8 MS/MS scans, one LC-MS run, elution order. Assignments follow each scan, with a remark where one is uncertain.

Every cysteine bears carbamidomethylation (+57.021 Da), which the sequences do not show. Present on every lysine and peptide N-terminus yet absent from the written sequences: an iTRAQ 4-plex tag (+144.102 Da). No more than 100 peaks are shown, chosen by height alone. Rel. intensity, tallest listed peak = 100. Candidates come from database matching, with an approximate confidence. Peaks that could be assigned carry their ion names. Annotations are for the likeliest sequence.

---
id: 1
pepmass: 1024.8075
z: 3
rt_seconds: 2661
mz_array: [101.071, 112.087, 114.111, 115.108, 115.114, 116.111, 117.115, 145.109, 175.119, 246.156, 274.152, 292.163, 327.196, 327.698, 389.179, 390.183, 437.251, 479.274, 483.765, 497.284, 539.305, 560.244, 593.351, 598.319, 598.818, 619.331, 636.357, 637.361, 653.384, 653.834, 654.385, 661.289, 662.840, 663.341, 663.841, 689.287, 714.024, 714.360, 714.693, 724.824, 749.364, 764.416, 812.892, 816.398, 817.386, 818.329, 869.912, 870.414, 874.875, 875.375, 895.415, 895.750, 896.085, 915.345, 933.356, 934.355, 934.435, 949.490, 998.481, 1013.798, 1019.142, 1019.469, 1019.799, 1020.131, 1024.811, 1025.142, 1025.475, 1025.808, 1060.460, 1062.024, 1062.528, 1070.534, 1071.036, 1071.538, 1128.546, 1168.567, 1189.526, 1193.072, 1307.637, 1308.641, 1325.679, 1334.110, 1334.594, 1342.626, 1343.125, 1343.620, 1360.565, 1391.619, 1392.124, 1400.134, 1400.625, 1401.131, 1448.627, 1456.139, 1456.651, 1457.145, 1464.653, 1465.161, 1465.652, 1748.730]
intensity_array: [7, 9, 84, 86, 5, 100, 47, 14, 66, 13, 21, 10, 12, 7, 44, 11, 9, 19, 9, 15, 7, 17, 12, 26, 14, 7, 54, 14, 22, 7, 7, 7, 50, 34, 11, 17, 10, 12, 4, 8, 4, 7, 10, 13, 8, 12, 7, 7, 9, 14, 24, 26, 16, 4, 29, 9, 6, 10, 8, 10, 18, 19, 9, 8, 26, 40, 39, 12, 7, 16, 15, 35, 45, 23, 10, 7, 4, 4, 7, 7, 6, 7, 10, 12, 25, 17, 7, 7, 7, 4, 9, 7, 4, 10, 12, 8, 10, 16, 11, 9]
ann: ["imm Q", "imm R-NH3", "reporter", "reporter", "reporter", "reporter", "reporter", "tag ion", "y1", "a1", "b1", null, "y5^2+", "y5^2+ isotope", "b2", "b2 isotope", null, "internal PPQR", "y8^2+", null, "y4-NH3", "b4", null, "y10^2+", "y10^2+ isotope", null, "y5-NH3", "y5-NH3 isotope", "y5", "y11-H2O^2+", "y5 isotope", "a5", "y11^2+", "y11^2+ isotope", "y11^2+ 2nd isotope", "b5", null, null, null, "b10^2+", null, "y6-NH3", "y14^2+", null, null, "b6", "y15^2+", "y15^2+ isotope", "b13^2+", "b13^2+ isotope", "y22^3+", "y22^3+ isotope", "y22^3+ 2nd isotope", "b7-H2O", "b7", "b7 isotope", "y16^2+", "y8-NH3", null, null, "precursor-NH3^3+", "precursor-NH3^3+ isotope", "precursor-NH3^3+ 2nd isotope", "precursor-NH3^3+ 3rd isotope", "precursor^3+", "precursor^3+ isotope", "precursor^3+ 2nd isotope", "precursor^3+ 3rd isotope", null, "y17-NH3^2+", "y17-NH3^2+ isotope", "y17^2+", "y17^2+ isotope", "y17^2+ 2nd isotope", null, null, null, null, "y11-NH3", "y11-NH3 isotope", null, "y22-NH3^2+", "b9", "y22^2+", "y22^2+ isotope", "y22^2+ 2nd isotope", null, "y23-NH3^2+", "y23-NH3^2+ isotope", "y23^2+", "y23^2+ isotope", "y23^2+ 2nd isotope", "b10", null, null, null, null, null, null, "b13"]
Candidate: EDGNEEDKENQGDETQGQQPPQRR - 0.99

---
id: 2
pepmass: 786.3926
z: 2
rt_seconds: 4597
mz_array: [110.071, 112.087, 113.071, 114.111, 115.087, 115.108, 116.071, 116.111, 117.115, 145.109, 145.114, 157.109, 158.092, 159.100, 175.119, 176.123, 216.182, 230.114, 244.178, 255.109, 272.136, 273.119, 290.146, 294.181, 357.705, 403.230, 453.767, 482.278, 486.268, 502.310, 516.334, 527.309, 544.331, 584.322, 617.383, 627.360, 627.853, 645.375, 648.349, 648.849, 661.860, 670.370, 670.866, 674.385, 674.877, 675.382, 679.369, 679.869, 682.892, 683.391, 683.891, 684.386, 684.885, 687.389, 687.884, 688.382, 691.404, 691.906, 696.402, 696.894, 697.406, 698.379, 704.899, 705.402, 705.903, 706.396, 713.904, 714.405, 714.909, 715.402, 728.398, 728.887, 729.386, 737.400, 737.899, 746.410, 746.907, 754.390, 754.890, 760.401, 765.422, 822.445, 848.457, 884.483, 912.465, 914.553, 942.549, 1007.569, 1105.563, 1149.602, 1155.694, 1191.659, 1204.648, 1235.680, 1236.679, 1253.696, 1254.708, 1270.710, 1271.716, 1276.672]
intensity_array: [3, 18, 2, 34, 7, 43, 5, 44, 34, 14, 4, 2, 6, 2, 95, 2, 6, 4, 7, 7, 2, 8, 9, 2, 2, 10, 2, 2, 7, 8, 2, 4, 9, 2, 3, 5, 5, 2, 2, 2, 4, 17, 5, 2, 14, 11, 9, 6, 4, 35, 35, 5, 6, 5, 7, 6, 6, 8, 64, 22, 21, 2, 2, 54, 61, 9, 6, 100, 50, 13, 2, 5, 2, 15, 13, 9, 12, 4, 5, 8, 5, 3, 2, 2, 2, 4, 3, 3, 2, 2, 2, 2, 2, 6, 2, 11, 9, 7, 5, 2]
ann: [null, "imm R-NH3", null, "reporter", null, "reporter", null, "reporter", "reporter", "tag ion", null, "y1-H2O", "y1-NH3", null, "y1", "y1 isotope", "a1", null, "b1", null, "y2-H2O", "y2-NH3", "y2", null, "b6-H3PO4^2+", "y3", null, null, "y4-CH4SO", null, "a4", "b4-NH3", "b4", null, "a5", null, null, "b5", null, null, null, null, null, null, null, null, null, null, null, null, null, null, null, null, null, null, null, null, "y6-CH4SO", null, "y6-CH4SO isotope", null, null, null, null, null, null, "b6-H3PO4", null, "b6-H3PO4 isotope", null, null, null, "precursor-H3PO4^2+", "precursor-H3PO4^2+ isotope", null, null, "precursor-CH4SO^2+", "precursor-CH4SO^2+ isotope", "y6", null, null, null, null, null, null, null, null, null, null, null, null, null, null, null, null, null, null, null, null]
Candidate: VSGRTS[Phospho]PLM[Oxidation]LDR - 0.98

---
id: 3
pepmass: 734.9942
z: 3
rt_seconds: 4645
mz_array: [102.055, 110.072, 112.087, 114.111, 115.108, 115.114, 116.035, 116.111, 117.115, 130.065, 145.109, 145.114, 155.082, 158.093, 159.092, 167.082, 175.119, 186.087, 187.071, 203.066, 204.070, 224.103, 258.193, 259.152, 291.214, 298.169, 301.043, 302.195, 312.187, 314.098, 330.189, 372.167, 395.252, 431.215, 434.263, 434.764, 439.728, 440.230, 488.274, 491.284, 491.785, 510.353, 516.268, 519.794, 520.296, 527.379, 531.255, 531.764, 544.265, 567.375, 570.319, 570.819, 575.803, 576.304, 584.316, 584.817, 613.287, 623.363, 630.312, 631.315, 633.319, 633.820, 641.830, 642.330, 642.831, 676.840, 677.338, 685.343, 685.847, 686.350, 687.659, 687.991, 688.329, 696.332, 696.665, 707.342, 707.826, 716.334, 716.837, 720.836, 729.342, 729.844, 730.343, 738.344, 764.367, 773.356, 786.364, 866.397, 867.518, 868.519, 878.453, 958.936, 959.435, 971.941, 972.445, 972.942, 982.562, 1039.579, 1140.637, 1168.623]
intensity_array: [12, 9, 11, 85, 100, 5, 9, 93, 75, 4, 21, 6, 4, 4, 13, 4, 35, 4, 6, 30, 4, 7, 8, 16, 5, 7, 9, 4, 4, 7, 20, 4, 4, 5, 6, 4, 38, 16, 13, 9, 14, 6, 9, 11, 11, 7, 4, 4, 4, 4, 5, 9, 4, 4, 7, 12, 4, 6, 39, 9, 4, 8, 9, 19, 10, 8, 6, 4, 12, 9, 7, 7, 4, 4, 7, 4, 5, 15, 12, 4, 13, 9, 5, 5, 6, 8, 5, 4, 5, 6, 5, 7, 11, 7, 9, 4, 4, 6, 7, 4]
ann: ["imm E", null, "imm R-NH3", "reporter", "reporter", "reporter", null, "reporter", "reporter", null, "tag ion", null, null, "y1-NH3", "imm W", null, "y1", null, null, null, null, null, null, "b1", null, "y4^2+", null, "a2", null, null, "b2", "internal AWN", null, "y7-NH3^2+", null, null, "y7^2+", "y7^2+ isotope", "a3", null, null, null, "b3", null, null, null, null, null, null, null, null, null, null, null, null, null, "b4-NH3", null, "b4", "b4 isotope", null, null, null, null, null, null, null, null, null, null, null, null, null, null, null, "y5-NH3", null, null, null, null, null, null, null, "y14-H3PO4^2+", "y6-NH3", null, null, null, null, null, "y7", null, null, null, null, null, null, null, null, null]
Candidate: NAWNPSGEGTS[Phospho]PGETYRR - 0.85 or none of these - 0.15

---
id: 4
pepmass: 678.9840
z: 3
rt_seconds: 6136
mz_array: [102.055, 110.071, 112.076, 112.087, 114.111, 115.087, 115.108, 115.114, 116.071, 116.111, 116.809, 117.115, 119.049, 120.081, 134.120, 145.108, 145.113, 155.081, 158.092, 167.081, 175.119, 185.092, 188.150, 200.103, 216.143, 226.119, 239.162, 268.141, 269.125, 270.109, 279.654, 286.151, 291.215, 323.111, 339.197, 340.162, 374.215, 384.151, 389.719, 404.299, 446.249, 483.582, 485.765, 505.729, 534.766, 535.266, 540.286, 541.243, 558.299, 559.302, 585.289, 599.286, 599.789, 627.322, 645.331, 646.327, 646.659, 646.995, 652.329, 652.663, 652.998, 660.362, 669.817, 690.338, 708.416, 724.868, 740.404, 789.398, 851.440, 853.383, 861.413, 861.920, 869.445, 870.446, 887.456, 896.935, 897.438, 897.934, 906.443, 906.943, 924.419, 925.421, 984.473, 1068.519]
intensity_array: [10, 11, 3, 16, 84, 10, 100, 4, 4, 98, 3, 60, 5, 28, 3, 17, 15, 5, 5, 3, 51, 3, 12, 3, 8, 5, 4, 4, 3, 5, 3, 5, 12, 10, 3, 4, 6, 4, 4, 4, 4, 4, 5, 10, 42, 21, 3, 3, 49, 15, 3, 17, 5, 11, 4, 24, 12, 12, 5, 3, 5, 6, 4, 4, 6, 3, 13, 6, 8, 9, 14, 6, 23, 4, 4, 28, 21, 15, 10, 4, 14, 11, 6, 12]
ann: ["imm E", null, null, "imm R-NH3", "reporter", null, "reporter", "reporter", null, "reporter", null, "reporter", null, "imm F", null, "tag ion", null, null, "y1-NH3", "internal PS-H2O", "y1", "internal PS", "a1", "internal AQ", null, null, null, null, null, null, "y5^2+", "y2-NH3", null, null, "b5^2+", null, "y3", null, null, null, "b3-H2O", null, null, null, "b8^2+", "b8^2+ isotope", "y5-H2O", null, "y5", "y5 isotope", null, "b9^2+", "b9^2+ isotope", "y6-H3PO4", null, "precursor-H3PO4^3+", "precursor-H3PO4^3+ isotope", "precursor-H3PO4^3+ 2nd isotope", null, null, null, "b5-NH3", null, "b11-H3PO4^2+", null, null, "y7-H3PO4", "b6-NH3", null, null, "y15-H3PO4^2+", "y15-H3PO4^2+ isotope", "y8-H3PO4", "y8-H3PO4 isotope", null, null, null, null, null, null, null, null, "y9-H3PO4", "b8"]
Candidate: AFTGREFDELS[Phospho]PSAQR - 0.99

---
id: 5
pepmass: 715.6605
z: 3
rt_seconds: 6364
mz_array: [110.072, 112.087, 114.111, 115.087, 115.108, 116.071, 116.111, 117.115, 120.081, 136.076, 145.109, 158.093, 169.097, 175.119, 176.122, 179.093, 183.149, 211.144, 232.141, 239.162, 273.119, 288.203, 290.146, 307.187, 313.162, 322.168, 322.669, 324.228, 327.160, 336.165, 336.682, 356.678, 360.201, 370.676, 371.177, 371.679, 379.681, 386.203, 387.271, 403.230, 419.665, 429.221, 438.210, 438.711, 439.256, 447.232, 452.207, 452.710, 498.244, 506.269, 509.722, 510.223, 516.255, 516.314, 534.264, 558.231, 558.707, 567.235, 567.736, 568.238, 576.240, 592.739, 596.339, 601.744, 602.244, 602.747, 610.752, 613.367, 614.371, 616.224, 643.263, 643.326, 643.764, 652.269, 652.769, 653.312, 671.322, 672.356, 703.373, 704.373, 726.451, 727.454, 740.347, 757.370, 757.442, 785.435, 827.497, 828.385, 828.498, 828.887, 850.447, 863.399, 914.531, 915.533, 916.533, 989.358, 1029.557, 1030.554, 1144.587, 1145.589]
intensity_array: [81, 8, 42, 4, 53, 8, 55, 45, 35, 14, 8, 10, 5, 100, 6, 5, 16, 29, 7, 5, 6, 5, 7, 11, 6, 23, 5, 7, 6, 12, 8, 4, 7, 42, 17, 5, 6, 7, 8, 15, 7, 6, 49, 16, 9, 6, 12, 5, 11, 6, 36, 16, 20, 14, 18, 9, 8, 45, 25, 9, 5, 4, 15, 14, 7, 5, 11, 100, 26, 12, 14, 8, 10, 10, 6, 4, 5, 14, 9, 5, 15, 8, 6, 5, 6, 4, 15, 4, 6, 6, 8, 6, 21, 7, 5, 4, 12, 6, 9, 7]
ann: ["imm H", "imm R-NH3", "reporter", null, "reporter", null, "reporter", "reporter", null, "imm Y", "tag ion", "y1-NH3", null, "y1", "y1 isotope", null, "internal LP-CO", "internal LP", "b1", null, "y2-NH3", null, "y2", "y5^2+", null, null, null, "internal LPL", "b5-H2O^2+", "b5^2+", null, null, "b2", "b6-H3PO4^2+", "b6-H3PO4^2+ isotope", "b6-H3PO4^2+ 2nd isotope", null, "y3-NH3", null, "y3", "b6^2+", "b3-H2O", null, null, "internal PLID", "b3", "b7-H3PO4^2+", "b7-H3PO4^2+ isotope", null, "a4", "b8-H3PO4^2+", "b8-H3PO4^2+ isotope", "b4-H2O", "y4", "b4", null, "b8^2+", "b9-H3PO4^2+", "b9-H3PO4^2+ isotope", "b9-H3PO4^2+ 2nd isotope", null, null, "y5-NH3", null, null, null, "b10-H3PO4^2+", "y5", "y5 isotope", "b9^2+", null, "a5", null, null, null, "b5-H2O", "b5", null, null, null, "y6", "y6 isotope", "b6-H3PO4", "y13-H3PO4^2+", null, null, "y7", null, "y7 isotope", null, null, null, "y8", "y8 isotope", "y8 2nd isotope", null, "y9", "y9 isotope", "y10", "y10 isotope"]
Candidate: SQSSHS[Phospho]YDDSTLPLIDR - 0.99

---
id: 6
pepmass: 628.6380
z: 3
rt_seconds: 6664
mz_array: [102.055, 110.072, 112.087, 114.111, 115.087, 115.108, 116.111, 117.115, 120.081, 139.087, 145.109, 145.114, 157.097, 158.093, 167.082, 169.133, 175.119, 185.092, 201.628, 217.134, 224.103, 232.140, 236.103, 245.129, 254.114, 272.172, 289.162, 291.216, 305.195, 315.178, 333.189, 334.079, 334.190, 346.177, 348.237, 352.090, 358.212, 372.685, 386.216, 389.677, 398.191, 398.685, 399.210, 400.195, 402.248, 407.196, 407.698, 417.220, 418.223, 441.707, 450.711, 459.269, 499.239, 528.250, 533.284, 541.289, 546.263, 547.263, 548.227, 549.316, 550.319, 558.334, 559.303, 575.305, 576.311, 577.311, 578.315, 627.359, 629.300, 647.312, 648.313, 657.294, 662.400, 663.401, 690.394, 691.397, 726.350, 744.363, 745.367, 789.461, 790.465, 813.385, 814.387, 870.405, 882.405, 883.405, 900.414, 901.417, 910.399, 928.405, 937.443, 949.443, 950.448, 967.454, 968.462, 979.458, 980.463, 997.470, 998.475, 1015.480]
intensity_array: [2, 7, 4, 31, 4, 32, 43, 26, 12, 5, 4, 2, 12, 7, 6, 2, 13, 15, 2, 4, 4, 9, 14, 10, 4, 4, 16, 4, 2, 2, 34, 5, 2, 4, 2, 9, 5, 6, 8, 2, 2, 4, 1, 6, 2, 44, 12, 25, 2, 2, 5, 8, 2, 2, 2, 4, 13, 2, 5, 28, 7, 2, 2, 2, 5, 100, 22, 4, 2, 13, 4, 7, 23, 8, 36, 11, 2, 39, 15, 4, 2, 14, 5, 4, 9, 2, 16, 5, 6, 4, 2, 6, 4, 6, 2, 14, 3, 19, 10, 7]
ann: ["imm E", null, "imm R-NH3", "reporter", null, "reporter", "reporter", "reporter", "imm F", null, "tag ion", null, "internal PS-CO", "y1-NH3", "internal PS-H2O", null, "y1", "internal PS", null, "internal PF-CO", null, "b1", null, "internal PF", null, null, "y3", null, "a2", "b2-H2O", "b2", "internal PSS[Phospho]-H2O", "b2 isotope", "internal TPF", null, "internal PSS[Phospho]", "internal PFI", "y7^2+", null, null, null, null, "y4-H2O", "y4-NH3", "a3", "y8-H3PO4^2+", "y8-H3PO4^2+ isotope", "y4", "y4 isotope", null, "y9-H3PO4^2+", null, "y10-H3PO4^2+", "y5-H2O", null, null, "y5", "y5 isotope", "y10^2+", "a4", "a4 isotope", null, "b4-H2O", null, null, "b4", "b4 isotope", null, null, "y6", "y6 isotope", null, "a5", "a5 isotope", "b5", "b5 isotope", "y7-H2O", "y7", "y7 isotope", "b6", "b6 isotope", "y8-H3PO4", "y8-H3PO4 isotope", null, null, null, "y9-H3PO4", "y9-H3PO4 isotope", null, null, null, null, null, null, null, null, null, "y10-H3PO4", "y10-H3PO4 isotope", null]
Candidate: STPFIVPSS[Phospho]PTEQGGR - 0.85 or STPFIVPS[Phospho]SPTEQGGR - 0.10

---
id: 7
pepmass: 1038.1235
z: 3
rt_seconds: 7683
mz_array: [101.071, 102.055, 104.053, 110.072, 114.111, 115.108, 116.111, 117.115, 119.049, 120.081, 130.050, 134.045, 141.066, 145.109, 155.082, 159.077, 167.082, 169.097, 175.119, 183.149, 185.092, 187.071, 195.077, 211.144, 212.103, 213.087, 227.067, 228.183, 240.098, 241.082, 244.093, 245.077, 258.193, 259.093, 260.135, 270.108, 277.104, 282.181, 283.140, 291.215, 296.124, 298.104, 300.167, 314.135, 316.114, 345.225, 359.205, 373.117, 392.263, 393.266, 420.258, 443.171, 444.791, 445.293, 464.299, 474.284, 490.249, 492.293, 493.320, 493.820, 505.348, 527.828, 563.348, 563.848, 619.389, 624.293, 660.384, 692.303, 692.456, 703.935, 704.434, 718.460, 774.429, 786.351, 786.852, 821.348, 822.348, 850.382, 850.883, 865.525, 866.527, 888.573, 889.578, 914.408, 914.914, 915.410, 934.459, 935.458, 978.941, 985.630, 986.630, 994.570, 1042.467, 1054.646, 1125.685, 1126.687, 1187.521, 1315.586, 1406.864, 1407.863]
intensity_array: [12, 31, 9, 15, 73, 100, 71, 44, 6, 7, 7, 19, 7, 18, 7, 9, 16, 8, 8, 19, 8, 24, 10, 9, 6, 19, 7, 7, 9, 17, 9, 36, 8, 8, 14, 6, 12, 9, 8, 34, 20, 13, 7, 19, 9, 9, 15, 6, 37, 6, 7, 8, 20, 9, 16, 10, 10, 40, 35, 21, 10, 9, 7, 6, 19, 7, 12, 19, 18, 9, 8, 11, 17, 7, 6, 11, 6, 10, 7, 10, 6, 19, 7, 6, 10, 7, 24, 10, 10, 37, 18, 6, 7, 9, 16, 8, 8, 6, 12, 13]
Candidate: no confident match

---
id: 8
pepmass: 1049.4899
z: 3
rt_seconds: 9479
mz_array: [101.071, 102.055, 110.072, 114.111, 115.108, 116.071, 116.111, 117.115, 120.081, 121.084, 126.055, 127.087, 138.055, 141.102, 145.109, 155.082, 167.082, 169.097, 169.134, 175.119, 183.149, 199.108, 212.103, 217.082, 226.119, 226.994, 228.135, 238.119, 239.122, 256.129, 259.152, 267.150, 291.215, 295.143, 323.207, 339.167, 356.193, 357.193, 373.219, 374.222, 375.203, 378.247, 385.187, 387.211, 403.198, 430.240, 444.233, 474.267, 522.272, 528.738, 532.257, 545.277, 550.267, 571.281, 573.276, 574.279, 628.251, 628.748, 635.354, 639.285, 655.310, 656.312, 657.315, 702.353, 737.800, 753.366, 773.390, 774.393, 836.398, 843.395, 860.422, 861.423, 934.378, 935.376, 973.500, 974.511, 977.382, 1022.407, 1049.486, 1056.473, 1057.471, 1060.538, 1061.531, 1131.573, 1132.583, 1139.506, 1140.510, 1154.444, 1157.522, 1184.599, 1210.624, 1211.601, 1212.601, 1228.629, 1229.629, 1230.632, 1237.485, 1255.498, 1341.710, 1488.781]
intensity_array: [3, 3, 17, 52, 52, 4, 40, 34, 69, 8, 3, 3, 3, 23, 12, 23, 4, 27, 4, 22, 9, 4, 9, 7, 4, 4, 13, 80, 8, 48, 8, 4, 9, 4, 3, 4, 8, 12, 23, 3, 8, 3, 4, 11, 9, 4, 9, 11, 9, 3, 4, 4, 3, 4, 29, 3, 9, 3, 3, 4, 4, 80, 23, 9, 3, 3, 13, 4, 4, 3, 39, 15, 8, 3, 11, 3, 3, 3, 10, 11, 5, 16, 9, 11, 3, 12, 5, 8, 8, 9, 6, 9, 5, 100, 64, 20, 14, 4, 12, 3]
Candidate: not identified

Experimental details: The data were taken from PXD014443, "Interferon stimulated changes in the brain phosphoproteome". The sample material stems from Mus musculus. Sample details: material: primary astrocytes; extract: singly phosphorylated peptides; fraction: 2. Protease for the digest: trypsin. Spectrometer: Q Exactive.